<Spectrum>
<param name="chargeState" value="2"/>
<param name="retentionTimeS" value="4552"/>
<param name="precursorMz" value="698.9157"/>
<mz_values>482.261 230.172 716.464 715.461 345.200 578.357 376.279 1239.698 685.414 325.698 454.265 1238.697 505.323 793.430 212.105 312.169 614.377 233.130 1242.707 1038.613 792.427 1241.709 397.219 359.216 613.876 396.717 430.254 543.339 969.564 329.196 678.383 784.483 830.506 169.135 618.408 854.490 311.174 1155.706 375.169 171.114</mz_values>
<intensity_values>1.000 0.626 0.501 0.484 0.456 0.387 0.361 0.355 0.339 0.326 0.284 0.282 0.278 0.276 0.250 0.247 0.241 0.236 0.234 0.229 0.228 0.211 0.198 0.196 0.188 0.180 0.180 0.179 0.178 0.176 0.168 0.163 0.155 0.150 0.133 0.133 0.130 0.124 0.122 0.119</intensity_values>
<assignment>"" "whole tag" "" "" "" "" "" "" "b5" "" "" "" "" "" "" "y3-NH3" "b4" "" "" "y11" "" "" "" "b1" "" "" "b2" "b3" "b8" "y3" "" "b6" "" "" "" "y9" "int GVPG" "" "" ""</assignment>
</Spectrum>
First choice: (tmt)-EALAAVQGVPGR [99%]
Chemical formula: C58[13C]4H106N17[15N]O18
Explained intensity: 28%
Bonds covered: 8 of 11
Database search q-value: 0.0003
Protein: UDP-N-acetylmuramoyl-L-alanyl-D-glutamate--2,6-diaminopimelate ligase (murE, B8FT61)
Protein's organism: Desulfitobacterium hafniense
Neutral mass: 1395.817 Da

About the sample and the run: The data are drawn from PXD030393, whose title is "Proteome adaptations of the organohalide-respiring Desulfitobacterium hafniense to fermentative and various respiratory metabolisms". Organism(s): Desulfitobacterium hafniense DCB-2. Recorded for this sample: strain: DCB-2; material: cells; extract: OFF-Gel peptide fraction; fraction: 05. Digestion was done with trypsin. MS2 spectra: HCD, acquired on Orbitrap Fusion Lumos.